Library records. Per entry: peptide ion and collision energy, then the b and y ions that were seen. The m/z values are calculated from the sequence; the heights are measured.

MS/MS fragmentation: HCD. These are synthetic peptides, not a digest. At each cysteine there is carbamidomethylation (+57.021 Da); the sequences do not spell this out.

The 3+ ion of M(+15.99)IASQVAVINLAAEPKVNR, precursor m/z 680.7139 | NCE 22
#1 1224.706	2 [y11]
#2 947.049	4 [y18 2+]
#3 890.507	100 [y17 2+]
#4 884.495	6 [y8]
#5 854.989	69 [y16 2+]
#6 816.428	4 [b8]
#7 813.458	4 [y7]
#8 811.473	18 [y15 2+]
#9 747.444	31 [y14 2+]
#10 742.421	2 [y6]
#11 697.909	49 [y13 2+]
#12 662.391	10 [y12 2+]
#13 646.323	8 [b6]
#14 613.378	12 [y5]
#15 612.857	10 [y11 2+]
#16 556.315	4 [y10 2+]
#17 547.254	4 [b5]
#18 419.196	6 [b4]
#19 332.164	31 [b3]
#20 261.127	39 [b2]

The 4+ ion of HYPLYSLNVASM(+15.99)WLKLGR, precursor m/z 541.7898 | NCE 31
#1 1077.587	8 [y9]
#2 1006.550	4 [y8]
#3 988.489	16 [b8]
#4 874.446	9 [b7]
#5 772.483	19 [y6]
#6 761.362	39 [b6]
#7 745.911	4 [y13 2+]
#8 674.330	28 [b5]
#9 645.853	57 [y11 2+]
#10 588.832	44 [y10 2+]
#11 586.404	17 [y5]
#12 544.282	10 [b9 2+]
#13 539.297	100 [y9 2+]
#14 511.266	54 [b4]
#15 503.779	47 [y8 2+]
#16 473.319	26 [y4]
#17 460.263	11 [y7 2+]
#18 386.745	3 [y6 2+]
#19 381.184	11 [b6 2+]
#20 345.224	19 [y3]
#21 301.130	51 [b2]
#22 232.140	16 [y2]
#23 175.119	19 [y1]

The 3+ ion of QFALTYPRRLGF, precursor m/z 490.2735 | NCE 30
#1 670.877	39 [y11 2+]
#2 597.343	100 [y10 2+]
#3 561.825	56 [y9 2+]
#4 505.283	18 [y8 2+]
#5 454.759	4 [y7 2+]
#6 347.171	2 [b3]
#7 276.134	9 [b2]
#8 166.086	3 [y1]

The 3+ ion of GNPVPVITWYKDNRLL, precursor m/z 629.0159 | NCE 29
#1 1517.848	2 [y12]
#2 1321.726	3 [y10]
#3 1208.642	6 [y9]
#4 1107.595	4 [y8]
#5 921.515	7 [y7]
#6 857.488	9 [y14 2+]
#7 808.962	6 [y13 2+]
#8 759.427	100 [y12 2+]
#9 758.452	5 [y6]
#10 710.901	5 [y11 2+]
#11 661.367	9 [y10 2+]
#12 630.357	5 [y5]
#13 604.825	3 [y9 2+]
#14 554.301	2 [y8 2+]
#15 515.330	11 [y4]
#16 368.193	4 [b4]
#17 269.124	10 [b3]
#18 245.186	3 [y2]
#19 172.072	10 [b2]
#20 132.102	9 [y1]

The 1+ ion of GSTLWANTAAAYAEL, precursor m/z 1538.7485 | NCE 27
#1 1278.611	24 [b13]
#2 1207.574	80 [b12]
#3 1044.511	100 [b11]
#4 994.484	22 [y10]
#5 973.474	69 [b10]
#6 902.437	47 [b9]
#7 831.400	35 [b8]
#8 616.309	36 [b6]

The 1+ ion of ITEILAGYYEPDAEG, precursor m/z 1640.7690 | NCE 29
#1 1153.578	18 [b10]
#2 1024.535	19 [b9]
#3 861.472	32 [b8]
#4 780.305	14 [y7]
#5 698.408	16 [b7]
#6 641.387	21 [b6]
#7 570.350	15 [b5]
#8 488.199	100 [y5]
#9 457.266	31 [b4]
#10 344.182	22 [b3]

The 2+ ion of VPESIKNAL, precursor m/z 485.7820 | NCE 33
#1 871.488	7 [y8]
#2 774.436	14 [y7]
#3 645.393	20 [y6]
#4 558.361	4 [y5]
#5 526.287	1 [b5]
#6 445.277	16 [y4]
#7 436.248	100 [y8 2+]
#8 326.171	6 [b3]
#9 317.182	3 [y3]
#10 203.139	6 [y2]
#11 197.128	8 [b2]
#12 132.102	8 [y1]

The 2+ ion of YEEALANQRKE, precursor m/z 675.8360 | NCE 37
#1 1187.601	14 [y10]
#2 1058.559	71 [y9]
#3 929.516	60 [y8]
#4 858.479	66 [y7]
#5 745.395	100 [y6]
#6 674.358	41 [y5]
#7 606.277	2 [b5]
#8 594.304	6 [y10 2+]
#9 560.315	13 [y4]
#10 529.783	7 [y9 2+]
#11 493.193	13 [b4]
#12 465.262	8 [y8 2+]
#13 432.257	6 [y3]
#14 429.743	4 [y7 2+]
#15 422.156	32 [b3]
#16 373.201	6 [y6 2+]
#17 293.113	76 [b2]
#18 276.155	3 [y2]
#19 148.060	1 [y1]